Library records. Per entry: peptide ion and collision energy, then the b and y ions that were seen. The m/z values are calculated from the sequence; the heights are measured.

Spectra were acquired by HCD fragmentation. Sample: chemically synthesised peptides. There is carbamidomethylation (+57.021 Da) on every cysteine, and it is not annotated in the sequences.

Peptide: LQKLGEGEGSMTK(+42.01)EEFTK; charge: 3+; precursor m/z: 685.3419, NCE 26
<peaks>
147.113 100 (y1)
242.150 340 (b2)
248.160 180 (y2)
395.229 90 (y3)
428.232 60 (b8++)
462.737 290 (y7++)
500.259 210 (b10++)
524.271 200 (y4)
528.258 190 (y8++)
600.284 190 (y10++)
616.303 60 (b12++)
653.314 410 (y5)
823.420 550 (y6)
855.457 80 (b8)
906.938 650 (y16++)
924.467 1000 (y7)
970.967 190 (y17++)
999.511 210 (b10)
1055.508 330 (y8)
1130.551 70 (b11)
1142.540 90 (y9)
1199.561 220 (y10)
</peaks>

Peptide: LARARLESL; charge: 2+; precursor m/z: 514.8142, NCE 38
<peaks>
132.102 100 (y1)
185.128 40 (b2)
219.134 100 (y2)
284.688 80 (b5++)
341.230 30 (b3)
405.751 100 (b7++)
449.267 60 (b8++)
458.272 1000 (y8++)
688.399 90 (y6)
</peaks>

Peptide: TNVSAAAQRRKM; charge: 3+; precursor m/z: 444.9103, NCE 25
<peaks>
150.058 20 (y1)
216.098 340 (b2)
315.166 40 (b3)
395.229 30 (y6++)
430.748 80 (y7++)
466.266 450 (y8++)
509.782 940 (y9++)
559.317 1000 (y10++)
592.336 70 (b11++)
616.338 230 (y11++)
</peaks>

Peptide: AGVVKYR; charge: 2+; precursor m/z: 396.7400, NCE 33
<peaks>
129.066 70 (b2)
175.119 480 (y1)
228.134 190 (b3)
283.176 110 (y4++)
332.711 50 (y5++)
338.182 250 (y2)
361.221 260 (y6++)
455.298 20 (b5)
466.277 720 (y3)
565.346 1000 (y4)
721.436 160 (y6)
</peaks>

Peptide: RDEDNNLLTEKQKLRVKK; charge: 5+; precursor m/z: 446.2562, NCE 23
<peaks>
147.113 30 (y1)
258.606 10 (b4++)
272.135 120 (b2)
372.649 70 (b6++)
386.256 10 (y9+++)
401.178 170 (b3)
419.938 460 (y10+++)
429.191 20 (b7++)
450.311 10 (y7++)
457.633 1000 (y11+++)
495.328 340 (y12+++)
514.359 30 (y8++)
516.205 180 (b4)
533.342 210 (y13+++)
571.356 70 (y14+++)
578.880 40 (y9++)
609.699 10 (y15+++)
629.404 100 (y10++)
630.248 130 (b5)
685.946 50 (y11++)
744.291 160 (b6)
</peaks>

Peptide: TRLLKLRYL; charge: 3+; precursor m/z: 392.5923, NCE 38
<peaks>
132.102 100 (y1)
258.156 1000 (b2)
295.165 120 (y2)
363.255 30 (b6++)
371.240 500 (b3)
441.306 40 (b7++)
451.266 680 (y3)
484.324 200 (b4)
564.350 890 (y4)
612.419 100 (b5)
692.445 310 (y5)
725.503 20 (b6)
805.529 40 (y6)
</peaks>